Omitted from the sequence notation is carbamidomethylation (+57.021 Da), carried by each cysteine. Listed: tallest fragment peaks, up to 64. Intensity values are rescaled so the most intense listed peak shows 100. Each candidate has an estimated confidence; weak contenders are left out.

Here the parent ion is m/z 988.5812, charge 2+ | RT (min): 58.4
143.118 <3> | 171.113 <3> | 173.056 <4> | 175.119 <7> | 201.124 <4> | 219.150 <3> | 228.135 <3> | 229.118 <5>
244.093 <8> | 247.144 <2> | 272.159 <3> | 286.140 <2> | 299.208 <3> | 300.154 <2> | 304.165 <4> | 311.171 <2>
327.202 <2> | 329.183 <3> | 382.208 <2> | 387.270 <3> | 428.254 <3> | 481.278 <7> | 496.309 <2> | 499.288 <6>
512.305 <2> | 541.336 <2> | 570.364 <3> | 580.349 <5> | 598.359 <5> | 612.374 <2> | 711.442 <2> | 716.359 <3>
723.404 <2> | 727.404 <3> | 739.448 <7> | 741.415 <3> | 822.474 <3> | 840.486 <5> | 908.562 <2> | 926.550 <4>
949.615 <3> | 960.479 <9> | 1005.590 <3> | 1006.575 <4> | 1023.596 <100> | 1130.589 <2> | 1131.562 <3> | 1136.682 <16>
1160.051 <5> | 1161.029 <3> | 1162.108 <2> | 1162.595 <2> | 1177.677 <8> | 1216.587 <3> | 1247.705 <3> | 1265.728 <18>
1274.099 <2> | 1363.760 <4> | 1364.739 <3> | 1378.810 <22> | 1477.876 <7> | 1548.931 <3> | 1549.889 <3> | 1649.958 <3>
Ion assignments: y1 +R at 175.119, y10 at 926.550, y11 +P at 1023.596, y11(2+) at 512.305, y12 +L at 1136.682, y13 +E at 1265.728, y14 +I at 1378.810, y15 +V at 1477.876, y15(2+) at 739.448, y16 +A at 1548.931, y17 +T at 1649.958, b2 +GL at 171.113, b3 +G at 228.135, b4 +V at 327.202, b5 +T at 428.254, b6 +A at 499.288, b7 +V at 598.359, b8 +I at 711.442, b9 +E at 840.486, y11-H2O at 1005.590, y11-NH3 at 1006.575, y13-H2O at 1247.705, b6-H2O at 481.278, b7-H2O at 580.349, b9-H2O at 822.474, a2 at 143.118, a4 at 299.208, a7 at 570.364, int. VT at 201.124, int. VTA at 272.159, int. GVTA at 329.183
ID: GLGVTAVIELPPAGTLAGIAR
Confidence: confident, 99%
PTMs: none
Monoisotopic mass: 1975.1466 Da
Precursor error: +0.6 ppm
Share of listed intensity explained: 70%
Bonds covered: 11 of 20
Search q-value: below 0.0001
Taxon: Frankia alni
Order not fixed by the main ion series: G1-L2, P12-A20

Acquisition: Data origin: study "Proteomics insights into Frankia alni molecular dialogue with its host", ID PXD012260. The specimen is from Frankia alni ACN14a. Proteolytic enzyme: trypsin. Acquisition instrument: Q Exactive.